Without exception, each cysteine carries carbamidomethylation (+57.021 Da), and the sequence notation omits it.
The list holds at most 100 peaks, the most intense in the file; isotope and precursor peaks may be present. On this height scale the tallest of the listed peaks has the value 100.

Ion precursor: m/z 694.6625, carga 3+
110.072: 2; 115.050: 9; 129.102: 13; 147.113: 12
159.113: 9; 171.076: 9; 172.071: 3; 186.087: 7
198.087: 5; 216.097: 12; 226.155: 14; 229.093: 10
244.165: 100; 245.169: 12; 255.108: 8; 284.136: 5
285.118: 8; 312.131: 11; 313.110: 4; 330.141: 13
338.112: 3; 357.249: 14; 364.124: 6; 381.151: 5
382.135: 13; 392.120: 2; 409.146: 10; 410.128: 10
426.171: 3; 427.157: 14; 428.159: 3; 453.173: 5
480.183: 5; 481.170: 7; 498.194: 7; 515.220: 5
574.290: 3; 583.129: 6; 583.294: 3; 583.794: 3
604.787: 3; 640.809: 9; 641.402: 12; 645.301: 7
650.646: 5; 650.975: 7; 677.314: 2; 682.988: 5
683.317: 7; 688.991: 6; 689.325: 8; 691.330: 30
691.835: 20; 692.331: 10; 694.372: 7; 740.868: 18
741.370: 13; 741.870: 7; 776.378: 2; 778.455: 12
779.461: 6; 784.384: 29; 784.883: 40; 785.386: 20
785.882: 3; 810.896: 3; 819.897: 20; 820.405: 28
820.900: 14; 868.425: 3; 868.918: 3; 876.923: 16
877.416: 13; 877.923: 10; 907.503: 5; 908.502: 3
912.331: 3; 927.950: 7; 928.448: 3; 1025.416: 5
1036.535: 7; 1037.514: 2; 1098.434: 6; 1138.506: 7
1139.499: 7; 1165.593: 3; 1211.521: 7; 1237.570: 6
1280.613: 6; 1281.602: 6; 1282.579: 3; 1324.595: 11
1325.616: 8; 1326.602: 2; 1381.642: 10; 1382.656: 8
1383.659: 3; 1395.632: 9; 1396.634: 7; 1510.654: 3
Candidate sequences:
1. GGNTNASVTDEEEHGNILPK (confidence 0.99)
Modified residues: none | Chemical formula: C85H136N26O35 | Calculated mass: 2080.9661 Da | Backbone bonds with an ion: 16 of 19 | Protein match: WD repeat-containing protein 53 (WDR53, Q7Z5U6) | Residues: 299-318 | Organism: Homo sapiens | Order not fixed by the main ion series: G15-I17
Fragment ions: y(1) (147.113), y(2) (244.165), y(3) (357.249), y(6) (641.402), y(7) (778.455), y(8) (907.503), y(9) (1036.535), y(10) (1165.593), y(10)²⁺ (583.294), y(11) (1280.613), y(11)²⁺ (640.809), y(12)²⁺ (691.330), y(13)²⁺ (740.868), y(14)²⁺ (784.384), y(15)²⁺ (819.897), y(16)²⁺ (876.923), b(2) (115.050), b(3) (229.093), b(4) (330.141), b(6) (515.220), y(1)-H2O (129.102), y(2)-H2O (226.155), y(10)-H2O²⁺ (574.290), y(15)-H2O²⁺ (810.896), b(4)-H2O (312.131), b(4)-NH3 (313.110), b(5)-H2O (426.171), b(5)-NH3 (427.157), b(6)-NH3 (498.194), b(8)-H2O (683.317), p-NH3³⁺ (688.991), int GN (172.071), int NA (186.087), int NT-H2O (198.087), int NT (216.097), int EEHG (453.173), Imm-H (110.072), y(2) iso1 (245.169), b(5)-NH3 iso1 (428.159), y(10)²⁺ iso1 (583.794), p-NH3³⁺ iso1 (689.325), y(12)²⁺ iso1 (691.835), y(12)²⁺ iso2 (692.331), y(13)²⁺ iso1 (741.370), y(13)²⁺ iso2 (741.870), y(7) iso1 (779.461), y(14)²⁺ iso1 (784.883), y(14)²⁺ iso2 (785.386), y(14)²⁺ iso3 (785.882), y(15)²⁺ iso1 (820.405), y(15)²⁺ iso2 (820.900), y(8) iso1 (908.502)

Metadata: The sample was taken from Homo sapiens. Fragmentation used: HCD.